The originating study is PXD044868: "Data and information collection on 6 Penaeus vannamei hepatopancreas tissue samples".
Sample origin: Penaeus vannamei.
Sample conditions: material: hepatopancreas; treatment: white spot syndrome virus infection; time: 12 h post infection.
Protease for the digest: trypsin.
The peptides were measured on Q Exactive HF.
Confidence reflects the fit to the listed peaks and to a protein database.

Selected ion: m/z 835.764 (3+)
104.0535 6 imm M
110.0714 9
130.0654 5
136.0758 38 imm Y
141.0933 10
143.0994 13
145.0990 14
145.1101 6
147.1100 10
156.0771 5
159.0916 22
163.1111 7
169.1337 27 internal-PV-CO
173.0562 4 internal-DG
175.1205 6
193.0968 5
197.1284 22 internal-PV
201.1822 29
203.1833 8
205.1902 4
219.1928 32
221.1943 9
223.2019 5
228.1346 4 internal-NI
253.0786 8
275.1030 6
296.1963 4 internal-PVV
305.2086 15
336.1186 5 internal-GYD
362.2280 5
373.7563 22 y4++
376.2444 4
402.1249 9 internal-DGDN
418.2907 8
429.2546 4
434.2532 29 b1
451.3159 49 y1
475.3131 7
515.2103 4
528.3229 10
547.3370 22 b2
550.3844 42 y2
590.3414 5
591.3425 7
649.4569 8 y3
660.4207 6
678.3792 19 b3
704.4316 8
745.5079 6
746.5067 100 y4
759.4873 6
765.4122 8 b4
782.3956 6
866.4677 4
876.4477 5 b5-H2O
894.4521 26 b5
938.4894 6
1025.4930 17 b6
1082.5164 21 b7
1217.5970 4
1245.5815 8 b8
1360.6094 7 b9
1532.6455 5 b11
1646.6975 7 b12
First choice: [iTRAQ8plex]-ELMSEMGYDGDNIPVVK[iTRAQ8plex]
Conf.: 99%
PTMs: an iTRAQ 8-plex tag on the N-terminus and an iTRAQ 8-plex tag on K17
Explained intensity: 61%
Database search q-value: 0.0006
Protein's organism: Penaeus vannamei
Measured neutral mass: 2504.270 Da